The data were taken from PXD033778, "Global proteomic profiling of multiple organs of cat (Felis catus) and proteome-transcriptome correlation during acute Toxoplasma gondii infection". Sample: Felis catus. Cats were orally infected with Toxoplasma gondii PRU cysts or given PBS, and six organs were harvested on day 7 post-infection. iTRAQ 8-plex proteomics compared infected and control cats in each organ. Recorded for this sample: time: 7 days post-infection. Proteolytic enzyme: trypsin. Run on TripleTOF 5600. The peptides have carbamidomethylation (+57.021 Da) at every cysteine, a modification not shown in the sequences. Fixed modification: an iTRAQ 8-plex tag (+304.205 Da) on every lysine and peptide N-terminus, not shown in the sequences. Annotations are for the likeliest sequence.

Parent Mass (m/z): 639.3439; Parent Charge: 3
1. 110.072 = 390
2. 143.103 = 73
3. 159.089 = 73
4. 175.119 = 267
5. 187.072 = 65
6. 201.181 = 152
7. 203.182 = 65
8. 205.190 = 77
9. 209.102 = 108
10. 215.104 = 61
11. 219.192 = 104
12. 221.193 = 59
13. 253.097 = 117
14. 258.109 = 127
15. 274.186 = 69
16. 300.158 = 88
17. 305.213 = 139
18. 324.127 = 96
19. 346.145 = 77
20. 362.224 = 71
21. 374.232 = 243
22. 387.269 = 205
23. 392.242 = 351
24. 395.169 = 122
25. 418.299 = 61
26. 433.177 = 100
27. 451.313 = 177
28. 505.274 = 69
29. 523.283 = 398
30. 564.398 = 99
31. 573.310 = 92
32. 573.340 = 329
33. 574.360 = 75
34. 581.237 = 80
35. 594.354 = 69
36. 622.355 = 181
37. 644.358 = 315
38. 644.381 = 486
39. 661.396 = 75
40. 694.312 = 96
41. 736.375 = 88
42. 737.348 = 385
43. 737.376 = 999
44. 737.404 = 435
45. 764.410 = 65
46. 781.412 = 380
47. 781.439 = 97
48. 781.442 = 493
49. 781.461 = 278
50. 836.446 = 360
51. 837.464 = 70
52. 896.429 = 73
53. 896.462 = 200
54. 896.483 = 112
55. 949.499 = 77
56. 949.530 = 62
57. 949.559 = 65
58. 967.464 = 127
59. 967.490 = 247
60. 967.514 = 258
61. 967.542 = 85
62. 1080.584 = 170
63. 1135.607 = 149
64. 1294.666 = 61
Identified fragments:
175.119  y1 +R
274.186  y2 +V
387.269  y3 +L
573.340  y5 +GE
644.381  y6 +A
781.439  y7 +H
896.462  y8 +D
967.490  y9 +A
1080.584  y10 +L
1294.666  y12 +DV
392.242  b1 +S
523.283  b2 +M
622.355  b3 +V
737.376  b4 +D
836.446  b5 +V
949.530  b6 +L
1135.607  b8 +AD
764.410  y7-NH3
949.499  y9-H2O
505.274  b2-H2O
594.354  a3
187.072  int AD
209.102  int HA
258.109  int AGE
324.127  int ADH
346.145  int MVD
395.169  int ADHA
110.072  H immonium
305.213  cleaved tag
Leading candidate: SMVDVLADHAGELVR
Estimated probability: 99%
Alternative assignments: none in contention
Formula: C75[13C]7H138N23[15N]O26S
Share of listed intensity explained: 54%
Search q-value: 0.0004
From protein: Runt-related transcription factor (RUNX3, A0ABI7YK35)
Taxon: Felis catus
Measured neutral mass: 1915.010 Da
Order not fixed by the main ion series: G11-E12